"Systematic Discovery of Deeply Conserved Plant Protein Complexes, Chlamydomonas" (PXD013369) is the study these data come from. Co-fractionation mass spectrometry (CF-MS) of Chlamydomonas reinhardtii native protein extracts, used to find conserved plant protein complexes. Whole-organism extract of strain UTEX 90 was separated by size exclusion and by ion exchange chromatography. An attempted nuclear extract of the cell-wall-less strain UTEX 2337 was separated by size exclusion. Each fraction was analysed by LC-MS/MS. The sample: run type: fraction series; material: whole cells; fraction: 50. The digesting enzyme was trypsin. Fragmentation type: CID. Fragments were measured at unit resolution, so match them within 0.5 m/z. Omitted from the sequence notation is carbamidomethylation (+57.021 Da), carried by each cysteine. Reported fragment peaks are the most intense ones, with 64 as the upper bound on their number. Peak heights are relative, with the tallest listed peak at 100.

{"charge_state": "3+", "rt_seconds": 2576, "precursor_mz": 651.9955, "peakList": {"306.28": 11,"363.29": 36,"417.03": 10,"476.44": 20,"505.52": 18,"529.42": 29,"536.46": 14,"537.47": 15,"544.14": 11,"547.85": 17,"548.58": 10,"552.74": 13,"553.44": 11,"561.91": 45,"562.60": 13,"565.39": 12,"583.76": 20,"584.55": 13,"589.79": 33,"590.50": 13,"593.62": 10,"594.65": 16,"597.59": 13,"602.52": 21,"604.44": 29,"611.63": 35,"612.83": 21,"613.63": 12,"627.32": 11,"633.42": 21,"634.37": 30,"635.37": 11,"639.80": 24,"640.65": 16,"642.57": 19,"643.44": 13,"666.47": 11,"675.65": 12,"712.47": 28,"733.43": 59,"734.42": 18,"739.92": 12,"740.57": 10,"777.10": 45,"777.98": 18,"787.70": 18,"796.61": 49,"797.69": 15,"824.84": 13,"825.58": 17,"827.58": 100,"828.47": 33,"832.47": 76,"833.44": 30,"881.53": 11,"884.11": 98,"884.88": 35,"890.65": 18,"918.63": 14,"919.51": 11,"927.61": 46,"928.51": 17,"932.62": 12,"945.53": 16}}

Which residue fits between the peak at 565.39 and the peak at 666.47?
They sit 101.08 apart, and that matches threonine (T) (residue mass 101.05).

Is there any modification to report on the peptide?
No, none to report.

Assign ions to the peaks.
306.28 is y2 +MR, 363.29 is y3 +G, 476.44 is y4 +L, 604.44 is y5 +Q, 733.43 is y6 +E, 832.47 is y7 +V, 945.53 is y8 +I, 537.47 is y9²⁺ +Q, 777.10 is y13²⁺, 565.39 is b5, 666.47 is b6 +T, 881.53 is b8 +SQ, 505.52 is b9²⁺ +Q, 561.91 is b10²⁺ +I, 611.63 is b11²⁺ +V, 739.92 is b13²⁺ +EQ, 796.61 is b14²⁺ +L, 890.65 is b16²⁺ +GM, 734.42 is y6 13C, 833.44 is y7 13C

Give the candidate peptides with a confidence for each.
- GSKEYTSQQIVEQLGMR [0.99]

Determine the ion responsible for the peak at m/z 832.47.
m/z 832.47 represents y7, namely the last 7 residues (VEQLGMR), charge 1+.

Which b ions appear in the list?
b5, b6, b8, b9, b10, b11, b13, b14 and b16.

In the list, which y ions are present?
y2, y3, y4, y5, y6, y7, y8, y9 and y13.

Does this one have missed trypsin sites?
Total missed: 1 (after K3).